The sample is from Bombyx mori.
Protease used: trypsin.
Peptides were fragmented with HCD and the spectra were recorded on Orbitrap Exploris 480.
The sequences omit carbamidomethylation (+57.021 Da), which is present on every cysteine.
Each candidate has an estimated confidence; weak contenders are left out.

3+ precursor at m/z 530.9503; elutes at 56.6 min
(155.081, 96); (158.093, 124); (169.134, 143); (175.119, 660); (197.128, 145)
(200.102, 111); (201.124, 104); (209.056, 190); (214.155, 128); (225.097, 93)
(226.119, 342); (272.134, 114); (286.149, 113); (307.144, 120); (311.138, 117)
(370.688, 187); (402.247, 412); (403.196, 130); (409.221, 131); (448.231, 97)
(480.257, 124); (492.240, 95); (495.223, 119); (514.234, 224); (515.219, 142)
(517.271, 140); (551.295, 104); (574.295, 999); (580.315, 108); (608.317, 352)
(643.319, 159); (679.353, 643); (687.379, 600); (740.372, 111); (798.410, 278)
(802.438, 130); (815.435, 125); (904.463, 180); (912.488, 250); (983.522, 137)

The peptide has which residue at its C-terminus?
Arginine [R].

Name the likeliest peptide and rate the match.
AGAASHLAPQLGDVQR
Estimated confidence: confident
Other candidates: -

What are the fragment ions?
158.093 y1-NH3, 175.119 y1, 200.102 b3, 225.097 internal SH, 226.119 internal PQ, 286.149 y2-NH3, 402.247 y3, 409.221 internal ASHL, 448.231 y8-NH3 2+, 517.271 y4, 574.295 y5, 608.317 b7, 679.353 b8, 687.379 y6, 798.410 y7-NH3, 815.435 y7, 904.463 b10, 912.488 y8, 983.522 y9